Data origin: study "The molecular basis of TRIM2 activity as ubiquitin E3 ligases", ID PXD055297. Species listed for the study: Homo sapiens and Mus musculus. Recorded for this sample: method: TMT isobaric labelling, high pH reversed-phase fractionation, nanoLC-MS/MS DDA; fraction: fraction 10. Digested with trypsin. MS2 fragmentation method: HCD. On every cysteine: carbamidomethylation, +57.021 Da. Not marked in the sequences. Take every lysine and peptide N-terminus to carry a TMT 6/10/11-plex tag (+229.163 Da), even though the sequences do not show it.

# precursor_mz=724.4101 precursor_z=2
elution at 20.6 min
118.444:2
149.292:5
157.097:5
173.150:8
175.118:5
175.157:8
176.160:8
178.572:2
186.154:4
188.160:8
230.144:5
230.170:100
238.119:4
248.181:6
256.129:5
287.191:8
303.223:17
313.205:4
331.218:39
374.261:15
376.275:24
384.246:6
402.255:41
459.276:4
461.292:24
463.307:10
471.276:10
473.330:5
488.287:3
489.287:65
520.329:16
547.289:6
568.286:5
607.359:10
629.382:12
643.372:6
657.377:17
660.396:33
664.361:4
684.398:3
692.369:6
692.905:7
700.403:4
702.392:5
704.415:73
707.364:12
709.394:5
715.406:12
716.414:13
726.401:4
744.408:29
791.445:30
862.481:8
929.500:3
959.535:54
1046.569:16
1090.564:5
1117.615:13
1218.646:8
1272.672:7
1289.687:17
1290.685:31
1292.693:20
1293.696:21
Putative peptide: TASPASPSGSK (99%)
Monoisotopic mass: 1446.8084 Da; Share of listed intensity explained: 69%; Bonds covered: 10 of 10; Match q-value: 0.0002
Explained peaks: 376.28 y1+ +K, 463.31 y2+ +S, 520.33 y3+ +G, 607.36 y4+ +S, 704.42 y5+ +P, 791.45 y6+ +S, 862.48 y7+ +A, 959.54 y8+ +P, 1046.57 y9+ +S, 1117.62 y10+ +A, 331.22 b1+ +T, 402.26 b2+ +A, 489.29 b3+ +S, 657.38 b5+ +PA, 744.41 b6+ +S, 384.25 b2-H2O+, 471.28 b3-H2O+, 726.40 b6-H2O+, 303.22 a1+, 374.26 a2+, 461.29 a3+, 629.38 a5+, 716.41 a6+, 715.41 precursor-H2O++, 238.12 int ASP-H2O, 256.13 int ASP, 230.17 tag ion